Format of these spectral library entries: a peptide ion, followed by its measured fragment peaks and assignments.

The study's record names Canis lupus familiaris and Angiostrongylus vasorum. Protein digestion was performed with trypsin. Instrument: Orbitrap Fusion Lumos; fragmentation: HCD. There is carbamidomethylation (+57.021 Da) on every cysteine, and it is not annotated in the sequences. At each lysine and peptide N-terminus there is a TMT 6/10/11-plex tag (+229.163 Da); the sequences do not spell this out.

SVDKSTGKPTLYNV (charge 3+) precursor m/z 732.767
136.075	6	immonium Y
173.149	5	?
178.277	19	?
178.284	5	?
215.102	10	y_2-NH3
230.169	65	cleaved tag
232.128	6	y_2
294.180	5	?
312.191	7	?
317.201	13	b_1
388.275	4	a_2
416.270	5	b_2
428.202	6	?
444.780	6	b_4^2+
488.311	6	?
497.642	12	?
524.822	5	?
531.296	44	b_3
534.241	4	?
549.001	14	?
554.344	20	?
557.671	8	?
563.675	41	?
575.845	4	?
577.363	7	?
586.697	6	?
592.038	59	?
601.370	41	?
631.377	6	?
641.059	8	?
646.393	38	?
655.724	41	?
661.400	5	?
666.897	7	?
667.396	11	?
668.900	8	?
670.072	5	?
679.392	8	?
684.406	10	?
693.738	56	?
694.067	100	?
699.742	41	?
703.940	5	?
706.376	10	y_6
717.757	5	?
717.937	5	?
718.090	10	?
726.761	7	precursor-H2O^3+
745.959	20	b_8^2+
757.443	4	?
766.446	9	?
775.452	9	?
783.966	6	?
786.972	6	?
808.491	7	?
808.991	11	?
810.495	9	?
822.489	11	?
822.992	12	?
823.993	13	?
831.010	6	?
833.499	17	y_11^2+
845.009	15	b_10^2+
868.502	5	?
882.503	6	y_12-NH3^2+
887.554	13	?
890.521	9	?
892.026	6	?
901.550	8	b_11^2+
904.019	8	?
904.518	11	?
940.540	7	y_13^2+
961.044	10	?
961.536	23	?
969.085	6	?
970.044	5	?
970.549	11	?
984.063	10	?
997.571	4	?
1003.570	5	?
1011.071	7	?
1019.580	25	?
1020.080	41	?
1040.105	4	b_13^2+
1120.652	8	y_8
1133.654	5	b_7
1150.680	15	?
1174.665	4	?
1176.662	7	?
1180.680	5	?
1182.675	5	?
1221.701	5	y_9
1308.728	5	y_10
1332.789	6	?
1333.784	8	?
1335.794	5	?
1880.024	6	?
1882.027	8	?
1886.044	5	?
1888.039	5	?
Certainty: 0.99